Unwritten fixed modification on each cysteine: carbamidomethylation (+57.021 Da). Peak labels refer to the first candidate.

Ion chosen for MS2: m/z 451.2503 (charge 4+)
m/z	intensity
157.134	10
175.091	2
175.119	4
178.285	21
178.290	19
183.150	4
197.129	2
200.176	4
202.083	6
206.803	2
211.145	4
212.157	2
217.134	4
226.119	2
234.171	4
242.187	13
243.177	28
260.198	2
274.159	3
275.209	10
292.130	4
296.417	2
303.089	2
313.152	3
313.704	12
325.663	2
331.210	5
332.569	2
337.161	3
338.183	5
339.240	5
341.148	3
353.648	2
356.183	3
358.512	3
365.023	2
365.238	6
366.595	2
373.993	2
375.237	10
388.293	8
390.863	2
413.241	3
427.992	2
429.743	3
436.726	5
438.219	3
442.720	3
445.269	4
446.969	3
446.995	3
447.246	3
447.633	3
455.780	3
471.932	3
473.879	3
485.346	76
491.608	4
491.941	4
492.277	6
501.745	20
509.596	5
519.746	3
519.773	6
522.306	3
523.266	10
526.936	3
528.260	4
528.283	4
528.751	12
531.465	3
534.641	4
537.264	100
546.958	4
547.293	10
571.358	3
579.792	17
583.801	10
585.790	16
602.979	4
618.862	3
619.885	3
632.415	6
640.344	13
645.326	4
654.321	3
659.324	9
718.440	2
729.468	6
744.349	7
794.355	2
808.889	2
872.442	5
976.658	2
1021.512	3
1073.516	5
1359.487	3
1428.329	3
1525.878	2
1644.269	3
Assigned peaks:
| m/z | ion |
|---|---|
| 275.209 | y2 +KK |
| 388.293 | y3 +L |
| 485.346 | y4 +P |
| 243.177 | y4^2 |
| 632.415 | y5 +F |
| 729.468 | y6 +P |
| 365.238 | y6^2 |
| 491.608 | y12^3 |
| 202.083 | b2 +SN |
| 356.183 | b6^2 |
| 501.745 | b8^2 +YQ |
| 1073.516 | b9 +A |
| 537.264 | b9^2 |
| 358.512 | b9^3 |
| 585.790 | b10^2 +P |
| 390.863 | b10^3 |
| 659.324 | b11^2 +F |
| 313.152 | b3-NH3 |
| 528.260 | b9-H2O^2 |
| 528.751 | b9-NH3^2 |
| 446.995 | precursor-NH3^4 |
| 183.150 | internal PL-CO |
| 211.145 | internal PL |
| 242.187 | internal LK |
| 292.130 | internal YQ |
| 339.240 | internal PLK |
| 744.349 | internal PFHYQA |
| 447.246 | precursor-NH3^4 isotope |
| 491.941 | y12^3 isotope |
| 492.277 | y12^3 2nd isotope |
Candidates:
1. SNKPFHYQAPFPLKK, probability 99%
Formula: C87H128N22O20 | Precursor error: +2.5 ppm | Intensity explained: 55% | Backbone bonds with an ion: 9 of 14 | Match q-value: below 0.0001 | From protein: Fumarate hydratase class I, aerobic (fumA, Q8X4P8) | Location: 2-16 | Protein's organism: Escherichia coli

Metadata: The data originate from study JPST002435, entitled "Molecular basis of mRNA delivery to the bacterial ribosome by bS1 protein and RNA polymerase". The sample analysed here came from Escherichia coli. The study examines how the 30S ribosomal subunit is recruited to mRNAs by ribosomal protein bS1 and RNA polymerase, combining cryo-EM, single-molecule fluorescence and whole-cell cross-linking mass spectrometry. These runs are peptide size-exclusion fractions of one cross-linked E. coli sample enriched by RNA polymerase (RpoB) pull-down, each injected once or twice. Sample details: fraction: peptide SEC fraction 10. Digestion: trypsin. Recorded with HCD fragmentation (instrument: Orbitrap Fusion Lumos).